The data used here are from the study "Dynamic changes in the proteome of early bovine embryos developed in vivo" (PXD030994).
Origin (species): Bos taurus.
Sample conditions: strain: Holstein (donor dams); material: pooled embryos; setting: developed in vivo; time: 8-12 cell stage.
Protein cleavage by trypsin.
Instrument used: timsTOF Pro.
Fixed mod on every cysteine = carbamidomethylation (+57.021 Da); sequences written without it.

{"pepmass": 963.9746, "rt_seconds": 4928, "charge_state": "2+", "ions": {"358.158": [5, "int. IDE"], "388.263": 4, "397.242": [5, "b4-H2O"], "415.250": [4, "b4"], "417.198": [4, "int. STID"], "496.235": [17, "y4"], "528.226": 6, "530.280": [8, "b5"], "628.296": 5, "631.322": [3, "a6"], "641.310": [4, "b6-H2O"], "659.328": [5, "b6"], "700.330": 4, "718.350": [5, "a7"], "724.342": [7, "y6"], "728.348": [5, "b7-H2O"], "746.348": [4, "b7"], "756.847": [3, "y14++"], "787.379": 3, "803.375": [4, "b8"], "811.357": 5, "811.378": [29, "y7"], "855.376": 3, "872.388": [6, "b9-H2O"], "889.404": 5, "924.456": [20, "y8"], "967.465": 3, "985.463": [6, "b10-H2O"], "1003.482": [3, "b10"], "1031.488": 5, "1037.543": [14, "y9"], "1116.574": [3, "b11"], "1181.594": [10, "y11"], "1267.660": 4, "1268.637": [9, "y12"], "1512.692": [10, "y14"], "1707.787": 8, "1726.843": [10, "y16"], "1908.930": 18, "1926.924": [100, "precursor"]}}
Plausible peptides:
1. LSTIDESGSILSDISFDK: 0.99
Modified residues: none
Precursor mass error: -6.4 ppm
Intensity explained: 80%
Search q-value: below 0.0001
Protein: Rac GTPase-activating protein 1 (RACGAP1, E1BJP2)
Order not shown by the fragments: L1-S2, T3-I4, D13-I14, S15-K18